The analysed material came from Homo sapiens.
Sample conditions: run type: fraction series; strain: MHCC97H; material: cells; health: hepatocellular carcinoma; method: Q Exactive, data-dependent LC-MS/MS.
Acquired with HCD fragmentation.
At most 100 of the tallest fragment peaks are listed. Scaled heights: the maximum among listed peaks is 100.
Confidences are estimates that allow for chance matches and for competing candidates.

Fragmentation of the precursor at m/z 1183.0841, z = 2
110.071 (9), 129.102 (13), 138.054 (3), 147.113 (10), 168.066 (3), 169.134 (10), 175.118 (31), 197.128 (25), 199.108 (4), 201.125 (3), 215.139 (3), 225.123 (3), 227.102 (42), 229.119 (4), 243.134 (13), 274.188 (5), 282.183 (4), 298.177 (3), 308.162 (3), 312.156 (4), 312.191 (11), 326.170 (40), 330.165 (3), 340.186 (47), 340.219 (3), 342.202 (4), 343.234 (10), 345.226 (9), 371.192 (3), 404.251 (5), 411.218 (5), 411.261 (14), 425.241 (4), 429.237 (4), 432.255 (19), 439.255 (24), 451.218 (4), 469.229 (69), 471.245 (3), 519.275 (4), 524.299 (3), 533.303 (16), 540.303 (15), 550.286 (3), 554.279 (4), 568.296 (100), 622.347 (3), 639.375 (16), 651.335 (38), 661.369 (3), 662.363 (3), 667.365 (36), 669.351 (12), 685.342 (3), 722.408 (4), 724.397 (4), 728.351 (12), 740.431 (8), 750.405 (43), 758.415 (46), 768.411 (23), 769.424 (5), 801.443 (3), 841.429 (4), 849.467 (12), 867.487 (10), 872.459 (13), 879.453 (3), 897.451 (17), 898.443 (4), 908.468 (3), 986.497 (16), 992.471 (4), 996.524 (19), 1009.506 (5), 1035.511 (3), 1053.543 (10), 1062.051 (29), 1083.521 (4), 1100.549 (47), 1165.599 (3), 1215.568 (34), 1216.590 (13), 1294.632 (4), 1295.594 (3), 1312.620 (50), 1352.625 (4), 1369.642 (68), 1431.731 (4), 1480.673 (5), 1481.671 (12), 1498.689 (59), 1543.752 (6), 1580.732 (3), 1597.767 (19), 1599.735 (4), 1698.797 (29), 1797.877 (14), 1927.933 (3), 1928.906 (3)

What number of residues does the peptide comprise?
A total of 22 residues.

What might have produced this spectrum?
VPEIEVTVEGPN[+0.9840]NNNPQTSAVR 0.98

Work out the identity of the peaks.
- a2, 169.134
- y1, 175.118
- b2, 197.128
- internal-PE-CO, 199.108
- internal-VT, 201.125
- internal-EI-CO, 215.139
- internal-EI-H2O, 225.123
- internal-PE, 227.102
- internal-EV, 229.119
- internal-EI, 243.134
- y2, 274.188
- a3, 298.177
- b3-H2O, 308.162
- internal-EVT-H2O, 312.156
- b3, 326.170
- internal-EVT, 330.165
- internal-PEI, 340.186
- internal-IEV, 342.202
- y3, 345.226
- a4, 411.261
- internal-EVTV, 429.237
- y4, 432.255
- b4, 439.255
- internal-PEIE, 469.229
- internal-EIEV, 471.245
- y5, 533.303
- a5, 540.303
- b5-H2O, 550.286
- b5, 568.296
- a6, 639.375
- y6, 661.369
- b6, 667.365
- b7-H2O, 750.405
- y7, 758.415
- b7, 768.411
- b8-H2O, 849.467
- b8, 867.487
- y8, 872.459
- y9, 986.497
- b9, 996.524
- b10, 1053.543
- y10-NH3, 1083.521
- y10, 1100.549
- y11, 1215.568
- y12-NH3, 1295.594
- y12, 1312.620
- y13-NH3, 1352.625
- y13, 1369.642
- y14-H2O, 1480.673
- y14-NH3, 1481.671
- y14, 1498.689
- y15-NH3, 1580.732
- y15, 1597.767
- y16, 1698.797
- y17, 1797.877

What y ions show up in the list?
y1, y2, y3, y4, y5, y6, y7, y8, y9, y10, y11, y12, y13, y14, y15, y16 and y17.

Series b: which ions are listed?
b2, b3, b4, b5, b6, b7, b8, b9 and b10.